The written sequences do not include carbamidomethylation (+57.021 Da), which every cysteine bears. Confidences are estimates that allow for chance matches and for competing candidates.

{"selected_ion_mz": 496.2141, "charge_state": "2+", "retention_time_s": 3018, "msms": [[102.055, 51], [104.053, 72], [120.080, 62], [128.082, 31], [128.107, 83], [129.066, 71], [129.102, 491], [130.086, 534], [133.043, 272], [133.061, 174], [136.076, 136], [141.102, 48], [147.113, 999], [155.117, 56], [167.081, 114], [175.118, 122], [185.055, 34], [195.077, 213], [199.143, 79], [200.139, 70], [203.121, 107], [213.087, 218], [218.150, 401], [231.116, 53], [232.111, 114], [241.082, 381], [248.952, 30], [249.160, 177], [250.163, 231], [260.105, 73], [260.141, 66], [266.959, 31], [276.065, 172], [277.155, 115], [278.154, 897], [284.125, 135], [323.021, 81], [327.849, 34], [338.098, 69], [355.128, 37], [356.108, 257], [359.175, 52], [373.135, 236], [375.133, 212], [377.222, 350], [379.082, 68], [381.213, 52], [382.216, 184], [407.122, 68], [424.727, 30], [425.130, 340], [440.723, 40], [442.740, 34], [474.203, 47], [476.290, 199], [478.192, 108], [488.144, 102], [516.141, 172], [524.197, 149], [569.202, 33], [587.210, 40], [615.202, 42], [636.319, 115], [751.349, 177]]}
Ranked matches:
#1 (-17.03)-QEDCVVMK	99%
Mods: cyclisation to pyroglutamate on the N-terminus; Calculated monoisotopic mass: 990.4151 Da; Taxon: Homo sapiens; Precursor neutral mass: 990.414 Da; Order not shown by the fragments: Q1-E2
Labelled peaks: {"147.113": "y(1)", "278.154": "y(2)", "377.222": "y(3)", "476.290": "y(4)", "636.319": "y(5)", "751.349": "y(6)", "241.082": "b(2)", "356.108": "b(3)", "516.141": "b(4)", "615.202": "b(5)", "129.102": "y(1)-H2O", "130.086": "y(1)-NH3", "260.141": "y(2)-H2O", "338.098": "b(3)-H2O", "213.087": "a(2)", "488.144": "a(4)", "587.210": "a(5)", "199.143": "internal VV", "203.121": "internal VM-CO", "231.116": "internal VM", "232.111": "internal CV-CO", "260.105": "internal CV", "276.065": "internal DC", "359.175": "internal CVV", "375.133": "internal DCV", "474.203": "internal DCVV", "102.055": "immonium E", "104.053": "immonium M", "133.043": "immonium C(cam)"}

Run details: Sample organism: Homo sapiens. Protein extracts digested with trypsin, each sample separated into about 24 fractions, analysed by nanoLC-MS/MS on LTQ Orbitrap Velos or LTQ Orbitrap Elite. Digestion enzyme: trypsin. MS/MS fragmentation: HCD.